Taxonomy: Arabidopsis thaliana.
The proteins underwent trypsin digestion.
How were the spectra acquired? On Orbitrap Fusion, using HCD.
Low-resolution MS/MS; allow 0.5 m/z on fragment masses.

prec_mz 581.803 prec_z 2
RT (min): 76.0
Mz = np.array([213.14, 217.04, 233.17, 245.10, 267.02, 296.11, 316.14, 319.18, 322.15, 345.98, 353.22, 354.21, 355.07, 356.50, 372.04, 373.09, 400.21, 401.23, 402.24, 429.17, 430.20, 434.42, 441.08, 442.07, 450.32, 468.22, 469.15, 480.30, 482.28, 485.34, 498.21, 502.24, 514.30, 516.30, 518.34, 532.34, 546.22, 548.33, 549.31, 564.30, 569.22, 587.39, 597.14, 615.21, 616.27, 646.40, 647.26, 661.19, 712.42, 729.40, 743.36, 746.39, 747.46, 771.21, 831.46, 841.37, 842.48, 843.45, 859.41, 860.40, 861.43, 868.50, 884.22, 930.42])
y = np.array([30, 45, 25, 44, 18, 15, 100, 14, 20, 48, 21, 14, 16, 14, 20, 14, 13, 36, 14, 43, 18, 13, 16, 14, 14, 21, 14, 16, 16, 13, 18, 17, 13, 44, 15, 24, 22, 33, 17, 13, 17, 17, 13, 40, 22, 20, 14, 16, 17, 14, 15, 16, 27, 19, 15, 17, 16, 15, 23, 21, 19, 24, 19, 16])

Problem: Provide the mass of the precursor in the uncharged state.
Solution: The value is 1161.591 Da, the product of (m/z − 1.00728) and 2.

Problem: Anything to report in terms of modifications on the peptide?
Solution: No, none.

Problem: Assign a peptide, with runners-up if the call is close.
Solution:
1. TDELGVPFAIT 0.99

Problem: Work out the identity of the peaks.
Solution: 233.17 (y2), 548.33 (y5), 217.04 (b2), 345.98 (b3), 516.30 (b5), 615.21 (b6), 712.42 (b7), 859.41 (b8), 930.42 (b9), 498.21 (b5-H2O), 841.37 (b8-H2O)

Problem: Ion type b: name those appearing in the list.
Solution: b2, b3, b5, b6, b7, b8 and b9.

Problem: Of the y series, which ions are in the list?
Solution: y2 and y5.

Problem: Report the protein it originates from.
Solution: Glycine--tRNA ligase, mitochondrial 1 (At1g29880, O23627), residues 663 to 673; the same sequence is also encoded elsewhere (other genes: 3).